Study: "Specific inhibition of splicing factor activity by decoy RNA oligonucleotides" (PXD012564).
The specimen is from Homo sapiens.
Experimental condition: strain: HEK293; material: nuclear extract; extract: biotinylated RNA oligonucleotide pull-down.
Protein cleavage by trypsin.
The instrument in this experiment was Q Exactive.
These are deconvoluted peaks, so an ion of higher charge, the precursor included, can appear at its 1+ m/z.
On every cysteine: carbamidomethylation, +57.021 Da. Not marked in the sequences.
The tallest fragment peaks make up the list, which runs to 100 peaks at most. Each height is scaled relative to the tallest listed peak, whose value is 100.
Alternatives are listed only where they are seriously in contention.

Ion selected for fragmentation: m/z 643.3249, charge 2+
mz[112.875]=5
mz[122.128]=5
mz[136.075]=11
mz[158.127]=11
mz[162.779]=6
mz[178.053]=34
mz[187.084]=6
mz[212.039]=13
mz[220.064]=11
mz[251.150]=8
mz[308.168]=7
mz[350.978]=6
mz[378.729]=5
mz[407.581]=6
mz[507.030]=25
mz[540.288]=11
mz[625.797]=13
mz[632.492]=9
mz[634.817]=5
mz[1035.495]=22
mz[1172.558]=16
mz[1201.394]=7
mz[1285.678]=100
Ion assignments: 136.075 (imm Y); 251.150 (b2); 308.168 (b3); 540.288 (y5); 634.817 (p-NH3(2+)); 1035.495 (y9); 1172.558 (y10)
Possible peptides:
- LHGFQYPPGNR (prob. 0.90)
Modified residues: none | Precursor error: -0.9 ppm | Explained intensity: 23% | Protein's organism: Homo sapiens | Measured neutral mass: 1284.635 Da | Residues whose order the peaks leave open: F4-Y6, P7-R11